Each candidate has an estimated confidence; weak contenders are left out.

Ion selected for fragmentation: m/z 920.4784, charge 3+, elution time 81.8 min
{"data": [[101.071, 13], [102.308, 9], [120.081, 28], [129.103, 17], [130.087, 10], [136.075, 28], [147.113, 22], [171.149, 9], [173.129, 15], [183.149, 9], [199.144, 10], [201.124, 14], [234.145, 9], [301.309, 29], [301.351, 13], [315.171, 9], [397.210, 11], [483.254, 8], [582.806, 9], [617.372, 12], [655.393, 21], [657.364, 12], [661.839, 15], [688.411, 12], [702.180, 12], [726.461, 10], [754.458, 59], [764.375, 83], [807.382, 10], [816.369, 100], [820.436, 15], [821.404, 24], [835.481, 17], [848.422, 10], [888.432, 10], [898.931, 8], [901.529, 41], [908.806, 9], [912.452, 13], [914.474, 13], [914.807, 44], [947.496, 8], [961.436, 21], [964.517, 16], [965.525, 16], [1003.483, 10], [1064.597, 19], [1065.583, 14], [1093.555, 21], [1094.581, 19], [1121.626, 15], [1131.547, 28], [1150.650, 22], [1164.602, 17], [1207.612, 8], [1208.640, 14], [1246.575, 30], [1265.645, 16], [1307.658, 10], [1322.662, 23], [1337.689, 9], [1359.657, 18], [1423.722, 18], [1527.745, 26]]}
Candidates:
* TGRNIIVFYGSQTGTAEEFANRLSK - 0.99
Mods: none; Elemental formula: C121H191N35O39; Precursor mass error: +3.5 ppm; Intensity explained: 50%; Cleavages seen: 17 of 24; Order taken from the database: T1-I6, N21-L23
Ions assigned: 101.071 imm(Q), 120.081 imm(F), 129.103 y1-H2O, 130.087 y1-NH3, 136.075 imm(Y), 147.113 y1, 173.129 internal LS-CO, 201.124 internal LS, 234.145 y2, 582.806 y10(2+), 617.372 y5, 655.393 b6, 661.839 y12(2+), 688.411 y6, 726.461 a7, 754.458 b7, 835.481 y7, 848.422 y16(2+), 901.529 b8, 914.474 precursor-H2O(3+), 914.807 precursor-NH3(3+), 947.496 y8-NH3, 964.517 y8, 965.525 y8+i, 1003.483 y18(2+), 1064.597 b9, 1093.555 y9, 1121.626 b10, 1164.602 y10, 1208.640 b11, 1265.645 y11, 1322.662 y12, 1423.722 y13

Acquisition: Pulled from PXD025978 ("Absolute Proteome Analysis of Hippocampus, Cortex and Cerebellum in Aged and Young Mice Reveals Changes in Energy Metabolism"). The sample derives from Mus musculus. Sample details: strain: C57BL/10J; extract: SDS lysate, MED FASP LysC and trypsin digest. Enzyme used for proteolysis: trypsin. Data were collected with HCD fragmentation on Q Exactive HF.